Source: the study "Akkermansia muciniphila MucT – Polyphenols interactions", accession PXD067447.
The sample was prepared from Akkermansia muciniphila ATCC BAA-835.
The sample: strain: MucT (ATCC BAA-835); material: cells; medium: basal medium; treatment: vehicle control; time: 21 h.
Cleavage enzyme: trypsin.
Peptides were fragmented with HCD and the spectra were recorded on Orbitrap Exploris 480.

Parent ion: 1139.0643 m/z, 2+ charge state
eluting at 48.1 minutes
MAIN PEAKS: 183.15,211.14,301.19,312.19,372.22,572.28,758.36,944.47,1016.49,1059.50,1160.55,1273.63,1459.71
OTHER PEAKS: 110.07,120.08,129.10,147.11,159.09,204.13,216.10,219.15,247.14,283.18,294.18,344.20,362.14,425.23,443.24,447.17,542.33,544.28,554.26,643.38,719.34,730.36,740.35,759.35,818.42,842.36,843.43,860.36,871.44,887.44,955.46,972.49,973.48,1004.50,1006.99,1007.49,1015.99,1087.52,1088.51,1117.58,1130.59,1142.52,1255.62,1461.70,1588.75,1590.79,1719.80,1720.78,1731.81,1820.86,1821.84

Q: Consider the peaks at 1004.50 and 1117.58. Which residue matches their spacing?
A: The residue mass of leucine or isoleucine (L/I) is 113.08, which matches the gap of 113.08.

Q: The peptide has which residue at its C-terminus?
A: The residue is lysine (K).

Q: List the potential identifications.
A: FVPITMEWLTDGEDTGLAPGK (prob. 99%)

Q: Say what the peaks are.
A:
120.08  immonium F
129.10  y1-H2O
147.11  y1
159.09  immonium W
183.15  int PI-CO
204.13  y2
211.14  int PI
219.15  a2
247.14  b2
283.18  y3-H2O
294.18  int PIT-H2O
301.19  y3
312.19  int PIT
344.20  b3
362.14  int TME
372.22  y4
443.24  int PITM
447.17  int MEW
542.33  y6
572.28  int PITME
643.38  y7
730.36  y14 2+
758.36  int PITMEW
818.42  b7
887.44  y9
944.47  y10
1004.50  b8
1006.99  y19-H2O 2+
1007.49  y19-NH3 2+
1015.99  y19 2+
1016.49  y19 2+ iso1
1059.50  y11
1117.58  b9
1142.52  y12-H2O
1160.55  y12
1255.62  y13-H2O
1273.63  y13
1459.71  y14
1588.75  y15
1719.80  y16
1820.86  y17

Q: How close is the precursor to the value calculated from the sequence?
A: Taking 1139.0590 as the calculated m/z, the error equals +4.6 ppm.

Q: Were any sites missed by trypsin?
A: None were missed.